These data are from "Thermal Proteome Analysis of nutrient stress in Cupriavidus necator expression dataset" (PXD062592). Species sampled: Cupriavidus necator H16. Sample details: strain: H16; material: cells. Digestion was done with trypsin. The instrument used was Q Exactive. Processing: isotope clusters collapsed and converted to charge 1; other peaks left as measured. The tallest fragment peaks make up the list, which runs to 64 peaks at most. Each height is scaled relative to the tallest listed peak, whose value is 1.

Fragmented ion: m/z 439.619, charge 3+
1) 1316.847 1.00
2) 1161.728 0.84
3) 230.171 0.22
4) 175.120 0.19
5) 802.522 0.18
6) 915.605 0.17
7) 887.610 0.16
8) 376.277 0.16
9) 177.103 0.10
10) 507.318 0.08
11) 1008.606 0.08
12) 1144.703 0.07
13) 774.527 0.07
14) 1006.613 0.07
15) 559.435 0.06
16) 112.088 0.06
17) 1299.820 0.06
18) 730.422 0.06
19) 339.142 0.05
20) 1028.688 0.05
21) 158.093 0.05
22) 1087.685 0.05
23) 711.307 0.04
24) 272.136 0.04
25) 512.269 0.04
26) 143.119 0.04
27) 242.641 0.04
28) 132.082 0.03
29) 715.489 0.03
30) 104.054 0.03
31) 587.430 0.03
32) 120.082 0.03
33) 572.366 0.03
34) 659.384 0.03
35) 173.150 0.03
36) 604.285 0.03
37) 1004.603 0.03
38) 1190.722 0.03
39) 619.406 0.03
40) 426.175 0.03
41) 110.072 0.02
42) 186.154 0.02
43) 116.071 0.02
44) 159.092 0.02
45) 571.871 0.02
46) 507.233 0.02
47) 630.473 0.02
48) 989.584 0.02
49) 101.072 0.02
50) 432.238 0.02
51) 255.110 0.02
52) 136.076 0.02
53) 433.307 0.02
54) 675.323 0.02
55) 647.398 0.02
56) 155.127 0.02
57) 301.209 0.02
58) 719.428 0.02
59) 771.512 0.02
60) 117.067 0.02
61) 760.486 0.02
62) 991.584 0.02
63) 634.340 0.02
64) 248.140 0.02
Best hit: [TMT6plex]-K[TMT6plex]AGSIINR [99%]
Explained intensity: 51% | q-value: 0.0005 | Organism: Cupriavidus necator | Observed mass: 1315.835 Da
What each peak is:
112.088  immonium R-NH3
158.093  y1-NH3
175.120  y1
230.171  tag ion
272.136  y2-NH3
559.435  a1
571.871  b7²⁺
587.430  b1
630.473  a2
659.384  y6
715.489  b3
730.422  y7
774.527  a4
802.522  b4
887.610  a5
915.605  b5
1028.688  b6
1316.847  parent